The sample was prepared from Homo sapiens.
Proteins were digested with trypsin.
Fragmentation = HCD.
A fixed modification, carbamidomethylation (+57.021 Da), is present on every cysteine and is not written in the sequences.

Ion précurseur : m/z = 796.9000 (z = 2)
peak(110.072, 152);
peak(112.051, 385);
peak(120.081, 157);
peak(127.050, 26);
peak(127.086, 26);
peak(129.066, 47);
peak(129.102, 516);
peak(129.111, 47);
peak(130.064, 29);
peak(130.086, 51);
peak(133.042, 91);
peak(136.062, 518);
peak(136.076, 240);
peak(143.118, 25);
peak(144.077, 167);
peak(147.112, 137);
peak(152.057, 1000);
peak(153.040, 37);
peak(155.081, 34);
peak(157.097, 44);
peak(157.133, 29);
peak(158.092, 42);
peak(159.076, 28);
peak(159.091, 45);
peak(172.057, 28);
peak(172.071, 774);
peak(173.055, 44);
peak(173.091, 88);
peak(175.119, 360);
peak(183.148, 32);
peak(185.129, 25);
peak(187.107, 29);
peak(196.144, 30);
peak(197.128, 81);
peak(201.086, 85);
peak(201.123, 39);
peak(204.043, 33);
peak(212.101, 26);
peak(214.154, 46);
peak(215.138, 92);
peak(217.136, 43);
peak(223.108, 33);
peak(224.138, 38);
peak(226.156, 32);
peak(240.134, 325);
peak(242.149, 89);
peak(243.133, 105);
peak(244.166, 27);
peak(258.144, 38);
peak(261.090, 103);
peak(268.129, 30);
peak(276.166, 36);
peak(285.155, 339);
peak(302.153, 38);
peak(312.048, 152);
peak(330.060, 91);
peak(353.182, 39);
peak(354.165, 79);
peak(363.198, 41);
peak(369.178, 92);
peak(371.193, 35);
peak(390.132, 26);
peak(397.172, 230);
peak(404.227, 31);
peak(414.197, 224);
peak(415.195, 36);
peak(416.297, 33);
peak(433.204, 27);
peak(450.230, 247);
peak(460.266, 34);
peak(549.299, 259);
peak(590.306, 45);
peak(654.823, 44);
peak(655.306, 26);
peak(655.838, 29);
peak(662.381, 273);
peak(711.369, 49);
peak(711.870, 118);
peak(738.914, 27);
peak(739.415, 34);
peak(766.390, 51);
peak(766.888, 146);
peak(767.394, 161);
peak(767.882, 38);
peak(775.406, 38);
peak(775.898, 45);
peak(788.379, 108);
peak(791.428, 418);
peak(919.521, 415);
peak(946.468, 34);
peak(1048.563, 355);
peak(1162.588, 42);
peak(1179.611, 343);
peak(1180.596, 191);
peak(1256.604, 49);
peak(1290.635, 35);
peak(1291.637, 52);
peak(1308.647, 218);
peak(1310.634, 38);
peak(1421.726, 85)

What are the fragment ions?
mz,ion
175.119,y1
276.166,y2
363.198,y3
450.230,y4
549.299,y5
662.381,y6
791.428,y7
919.521,y8
460.266,y8²⁺
1048.563,y9
1179.611,y10
590.306,y10²⁺
1308.647,y11
654.823,y11²⁺
1421.726,y12
711.369,y12²⁺
172.071,b1
285.155,b2
414.197,b3
158.092,y1-NH3
433.204,y4-NH3
1162.588,y10-NH3
1290.635,y11-H2O
268.129,b2-NH3
397.172,b3-NH3
144.077,a1
788.379,parent-NH3²⁺
187.107,internal VS
215.138,internal LE-CO
240.134,internal EK-H2O
243.133,internal LE
258.144,internal EK
261.090,internal EM
390.132,internal EME
1291.637,y11-H2O 13C

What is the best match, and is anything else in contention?
[+43.0058]-QLEMEKEIVSSTR
Certainty: 99%
Close rivals: n/a

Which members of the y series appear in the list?
y1, y2, y3, y4, y5, y6, y7, y8, y9, y10, y11 and y12.

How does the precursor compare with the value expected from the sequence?
A theoretical m/z of 796.9011 puts the error at -1.3 ppm.